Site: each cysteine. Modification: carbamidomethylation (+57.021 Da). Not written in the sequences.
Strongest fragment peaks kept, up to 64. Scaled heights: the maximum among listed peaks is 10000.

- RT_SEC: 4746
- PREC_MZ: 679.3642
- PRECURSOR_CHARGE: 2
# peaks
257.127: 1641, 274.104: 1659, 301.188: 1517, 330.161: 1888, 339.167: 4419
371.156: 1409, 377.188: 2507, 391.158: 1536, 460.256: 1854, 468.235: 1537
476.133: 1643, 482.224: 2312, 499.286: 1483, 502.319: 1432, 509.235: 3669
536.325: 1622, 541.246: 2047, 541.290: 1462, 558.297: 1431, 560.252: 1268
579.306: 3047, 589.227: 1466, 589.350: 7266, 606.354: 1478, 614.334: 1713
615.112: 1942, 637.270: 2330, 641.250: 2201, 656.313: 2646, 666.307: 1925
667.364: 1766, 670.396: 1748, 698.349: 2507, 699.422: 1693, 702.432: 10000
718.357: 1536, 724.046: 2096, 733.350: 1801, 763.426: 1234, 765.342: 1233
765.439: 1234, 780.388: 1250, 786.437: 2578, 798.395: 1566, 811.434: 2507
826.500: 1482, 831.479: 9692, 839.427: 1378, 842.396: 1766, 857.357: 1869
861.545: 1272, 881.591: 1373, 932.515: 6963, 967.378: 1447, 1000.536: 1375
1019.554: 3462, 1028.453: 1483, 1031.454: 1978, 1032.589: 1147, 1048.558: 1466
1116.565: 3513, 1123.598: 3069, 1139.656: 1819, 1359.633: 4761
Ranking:
1) (pyro)-QLNSTEISELIK (0.99)
Modified residues: cyclisation to pyroglutamate on the N-terminus
Elemental formula: C59H100N14O22
Monoisotopic mass: 1356.7137 Da
Explained intensity: 36%
Bond coverage: 6 of 11
Protein: ATP synthase subunit alpha (atpA, P0ABB2)
Species: Escherichia coli
Observed mass: 1356.714 Da
Residues whose order the peaks leave open: Q1-N3, E9-K12
Fragment matches: 330.161 (internal-EIS), 339.167 (b3), 502.319 (y4), 509.235 (b5-H2O), 558.297 (y10-H2O++), 589.350 (y5), 702.432 (y6), 831.479 (y7), 932.515 (y8), 1019.554 (y9), 1116.565 (y10-NH3)

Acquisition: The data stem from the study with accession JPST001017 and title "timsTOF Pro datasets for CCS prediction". The material is from Escherichia coli. Conditions of this sample: run type: fraction series; extract: tryptic digest, SCX StageTip fractionation; fraction: SCX fraction 1. Protease for the digest: trypsin. Measured on timsTOF Pro.